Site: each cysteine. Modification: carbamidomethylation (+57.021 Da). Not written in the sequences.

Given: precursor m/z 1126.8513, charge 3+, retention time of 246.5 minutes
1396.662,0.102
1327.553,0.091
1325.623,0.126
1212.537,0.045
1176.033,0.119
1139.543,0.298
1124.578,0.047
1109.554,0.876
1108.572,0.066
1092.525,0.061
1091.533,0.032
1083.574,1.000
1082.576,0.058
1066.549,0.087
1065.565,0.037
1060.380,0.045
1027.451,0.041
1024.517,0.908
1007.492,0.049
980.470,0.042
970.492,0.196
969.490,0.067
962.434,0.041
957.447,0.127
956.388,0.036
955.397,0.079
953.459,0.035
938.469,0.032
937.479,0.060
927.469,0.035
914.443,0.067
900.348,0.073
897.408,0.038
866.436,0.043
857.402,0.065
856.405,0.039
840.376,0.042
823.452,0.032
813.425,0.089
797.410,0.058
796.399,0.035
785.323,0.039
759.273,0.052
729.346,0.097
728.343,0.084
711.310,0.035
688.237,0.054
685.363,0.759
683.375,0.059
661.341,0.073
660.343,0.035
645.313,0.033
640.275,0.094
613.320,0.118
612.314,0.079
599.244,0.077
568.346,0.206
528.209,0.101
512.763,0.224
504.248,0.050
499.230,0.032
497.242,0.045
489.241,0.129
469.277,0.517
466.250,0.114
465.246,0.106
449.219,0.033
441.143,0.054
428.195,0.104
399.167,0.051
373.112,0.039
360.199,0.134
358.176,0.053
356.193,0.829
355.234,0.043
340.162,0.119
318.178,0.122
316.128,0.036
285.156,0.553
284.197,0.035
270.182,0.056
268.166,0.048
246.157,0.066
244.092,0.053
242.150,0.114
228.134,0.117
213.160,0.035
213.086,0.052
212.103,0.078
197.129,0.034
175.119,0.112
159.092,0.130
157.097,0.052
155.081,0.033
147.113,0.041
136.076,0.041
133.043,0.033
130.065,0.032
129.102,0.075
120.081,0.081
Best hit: (carb)-ALGALVDNCAPGLCPDWEAWDPNQPVENAR, very strong
Modifications: carbamylation on the N-terminus | Chemical formula: C145H216N42O48S2 | Error: +3.8 ppm | Species: Homo sapiens | Observed mass: 3377.532 Da
Assignments: 175.12 [y1+]; 246.16 [y2+]; 360.20 [y3+]; 489.24 [y4+]; 685.36 [y6+]; 813.43 [y7+]; 927.47 [y8+]; 1024.52 [y9+]; 512.76 [y9++]; 1139.54 [y10+]; 1325.62 [y11+]; 1396.66 [y12+]; 962.43 [y16++]; 1176.03 [y20++]; 228.13 [b2+]; 285.16 [b3+]; 356.19 [b4+]; 469.28 [b5+]; 568.35 [b6+]; 683.38 [b7+]; 797.41 [b8+]; 957.45 [b9+]; 796.40 [y7-NH3+]; 1007.49 [y9-NH3+]; 504.25 [y9-NH3++]; 155.08 [internal PG]; 197.13 [internal PV]; 212.10 [internal PN]; 213.09 [internal PD]; 213.16 [internal LV]; 242.15 [internal LGA]; 244.09 [internal EN]; 268.17 [internal PGL]; 284.20 [internal ALV]; 316.13 [internal WE]; 340.16 [internal PNQ]; 355.23 [internal LGAL]; 399.17 [internal PDW]; 428.20 [internal PGLC]; 528.21 [internal PDWE]; 599.24 [internal PDWEA]; 640.28 [internal PGLCPD]; 785.32 [internal PDWEAW]; 133.04 [imm. C(cam)]; 159.09 [imm. W]

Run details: This one is from Homo sapiens. Enzyme used for proteolysis: trypsin. Fragmentation = HCD.